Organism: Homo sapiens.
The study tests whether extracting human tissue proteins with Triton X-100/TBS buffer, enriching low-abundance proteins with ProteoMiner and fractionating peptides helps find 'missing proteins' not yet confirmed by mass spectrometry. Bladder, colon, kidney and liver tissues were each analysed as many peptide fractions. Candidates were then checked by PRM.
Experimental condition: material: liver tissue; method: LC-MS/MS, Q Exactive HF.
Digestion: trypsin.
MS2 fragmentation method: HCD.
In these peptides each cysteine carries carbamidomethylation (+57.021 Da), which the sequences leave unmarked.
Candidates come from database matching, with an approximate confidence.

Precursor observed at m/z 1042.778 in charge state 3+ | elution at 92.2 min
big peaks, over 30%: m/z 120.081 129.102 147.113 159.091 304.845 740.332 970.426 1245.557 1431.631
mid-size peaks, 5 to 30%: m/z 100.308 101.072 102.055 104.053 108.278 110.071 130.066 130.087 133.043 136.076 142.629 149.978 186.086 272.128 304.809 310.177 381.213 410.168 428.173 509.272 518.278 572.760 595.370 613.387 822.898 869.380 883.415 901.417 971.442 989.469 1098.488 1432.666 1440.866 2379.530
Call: EGTSAVENLNEMQCMWFQTECAQAYK isolated at M+1
Match confidence: 90%
Molecular formula: C131H197N35O46S4
Calculated mass: 3124.3035 Da
Backbone bonds with an ion: 11 of 25
Neutral mass: 3125.312 Da (M+1 peak)
Order not shown by the fragments: E1-L9, N10-M15, C21-A22
Peak labels: 101.072: imm(Q) | 102.055: a1+ | 104.053: imm(M) | 120.081: imm(F) | 129.102: y1-H2O+ | 130.087: y1-NH3+ | 133.043: imm(C(cam)) | 136.076: imm(Y) | 147.113: y1+ | 159.091: imm(W) | 310.177: y2+ | 381.213: y3+ | 428.173: b5-H2O+ | 509.272: y4+ | 740.332: y6+ | 869.380: y7+ | 883.415: b9-H2O+ | 901.417: b9+ | 970.426: y8+ | 1098.488: y9+ | 1245.557: y10+ | 1431.631: y11+